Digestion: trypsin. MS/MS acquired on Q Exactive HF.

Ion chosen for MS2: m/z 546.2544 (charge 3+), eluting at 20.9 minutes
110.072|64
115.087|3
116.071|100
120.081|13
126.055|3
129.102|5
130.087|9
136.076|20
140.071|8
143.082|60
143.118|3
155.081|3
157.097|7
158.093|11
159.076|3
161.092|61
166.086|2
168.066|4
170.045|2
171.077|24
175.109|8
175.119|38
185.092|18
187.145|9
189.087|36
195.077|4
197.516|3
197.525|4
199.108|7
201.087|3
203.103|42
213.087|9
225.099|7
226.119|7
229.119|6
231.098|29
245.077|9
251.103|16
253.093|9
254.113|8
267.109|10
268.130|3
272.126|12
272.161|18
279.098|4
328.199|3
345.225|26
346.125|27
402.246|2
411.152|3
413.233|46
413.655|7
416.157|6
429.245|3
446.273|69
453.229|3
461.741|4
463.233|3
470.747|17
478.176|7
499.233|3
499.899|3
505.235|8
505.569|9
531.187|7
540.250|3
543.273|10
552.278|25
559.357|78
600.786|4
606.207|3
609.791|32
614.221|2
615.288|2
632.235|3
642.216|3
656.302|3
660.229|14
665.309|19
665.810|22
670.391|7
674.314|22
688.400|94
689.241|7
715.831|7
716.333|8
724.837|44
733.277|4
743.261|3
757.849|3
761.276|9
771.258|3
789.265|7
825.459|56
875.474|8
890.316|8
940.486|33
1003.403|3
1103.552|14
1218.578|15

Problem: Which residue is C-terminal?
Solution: R (arginine).

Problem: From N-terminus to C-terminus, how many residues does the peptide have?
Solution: It contains 14 residues.

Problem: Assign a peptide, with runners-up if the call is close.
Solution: STTEDYDHEITGLR 0.99

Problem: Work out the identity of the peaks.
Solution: immonium H 110.072, immonium Y 136.076, y1-17 158.093, internal TG 159.076, a2 161.092, b2-18 171.077, internal TT-28 175.109, y1 175.119, internal TT-18 185.092, b2 189.087, internal TT 203.103, internal TE-18 213.087, internal DH-28 225.099, internal TE 231.098, internal ED 245.077, internal DY-28 251.103, internal DH 253.093, internal HE 267.109, b3-18 272.126, internal ITG 272.161, internal DY 279.098, y3-17 328.199, y3 345.225, internal TED 346.125, y7^2 413.233, internal YDH 416.157, y4-17 429.245, y4 446.273, y8-18^2 461.741, y8^2 470.747, internal DYDH 531.187, parent-18^3 540.250, y9-18^2 543.273, y9^2 552.278, y5 559.357, y10-18^2 600.786, y10^2 609.791, y11-18^2 665.309, y11-18^2 isotope 665.810, y6-18 670.391, y11^2 674.314, y6 688.400, y12-18^2 715.831, y12-18^2 isotope 716.333, y12^2 724.837, y7 825.459, y8 940.486, y9 1103.552, y10 1218.578

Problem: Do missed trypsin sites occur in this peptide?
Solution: No.

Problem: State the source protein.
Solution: Pancreatic adenocarcinoma up-regulated factor (ZG16B, Q96DA0), residues 29 to 42.